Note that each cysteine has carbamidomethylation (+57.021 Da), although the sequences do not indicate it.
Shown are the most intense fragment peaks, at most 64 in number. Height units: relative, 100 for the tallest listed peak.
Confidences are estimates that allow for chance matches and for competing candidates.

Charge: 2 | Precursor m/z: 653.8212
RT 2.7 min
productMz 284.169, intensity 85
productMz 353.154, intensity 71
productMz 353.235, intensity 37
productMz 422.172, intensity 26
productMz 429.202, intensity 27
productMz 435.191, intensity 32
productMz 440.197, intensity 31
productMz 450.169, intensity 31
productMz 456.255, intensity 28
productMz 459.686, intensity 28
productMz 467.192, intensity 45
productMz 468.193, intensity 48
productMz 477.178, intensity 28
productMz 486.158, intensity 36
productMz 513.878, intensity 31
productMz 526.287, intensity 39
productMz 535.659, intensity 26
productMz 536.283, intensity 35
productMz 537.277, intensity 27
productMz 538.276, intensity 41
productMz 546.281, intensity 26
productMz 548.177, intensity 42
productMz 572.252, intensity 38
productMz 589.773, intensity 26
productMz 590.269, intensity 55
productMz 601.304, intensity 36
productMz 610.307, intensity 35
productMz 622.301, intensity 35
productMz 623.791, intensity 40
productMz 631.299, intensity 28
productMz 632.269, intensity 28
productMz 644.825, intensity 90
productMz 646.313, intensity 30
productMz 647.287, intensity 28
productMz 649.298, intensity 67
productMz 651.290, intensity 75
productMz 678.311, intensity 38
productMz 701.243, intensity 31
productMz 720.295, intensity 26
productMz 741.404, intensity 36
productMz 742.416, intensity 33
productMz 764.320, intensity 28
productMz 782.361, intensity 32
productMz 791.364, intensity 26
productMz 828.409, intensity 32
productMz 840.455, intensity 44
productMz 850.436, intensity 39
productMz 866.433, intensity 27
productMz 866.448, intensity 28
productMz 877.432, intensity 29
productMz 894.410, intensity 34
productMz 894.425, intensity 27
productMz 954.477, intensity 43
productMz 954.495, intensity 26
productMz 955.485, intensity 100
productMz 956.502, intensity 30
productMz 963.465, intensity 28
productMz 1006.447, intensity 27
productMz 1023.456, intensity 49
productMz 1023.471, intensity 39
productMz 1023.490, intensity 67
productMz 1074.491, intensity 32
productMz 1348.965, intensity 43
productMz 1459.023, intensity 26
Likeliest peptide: SGAHNTVNIEHK (confidence 85%)
Mods: none
Elemental formula: C54H87N19O19
Error: -11.3 ppm
Bonds covered: 7 of 11
Neutral mass: 1305.628 Da
Residues the ladder does not order: G2-A3, T6-N8, H11-K12
Interpreted peaks: 644.825 p-H2O^2+; 284.169 y2; 353.154 b4; 649.298 b7-H2O; 1023.490 b10; 467.192 b5; 840.455 y7; 526.287 y4; 572.252 b11-NH3^2+; 601.304 y11-H2O^2+; 610.307 y11^2+; 450.169 b5-NH3; 764.320 b8-NH3; 866.448 a9; 537.277 y9-H2O^2+; 1006.447 b10-NH3; 894.425 b9; 954.495 y8; 546.281 y9^2+

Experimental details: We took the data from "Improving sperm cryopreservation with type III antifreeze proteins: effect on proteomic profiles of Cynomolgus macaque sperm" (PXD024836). The sample: organism: Macaca fascicularis; material: sperm. Digest: trypsin. Instrument for these spectra: timsTOF Pro.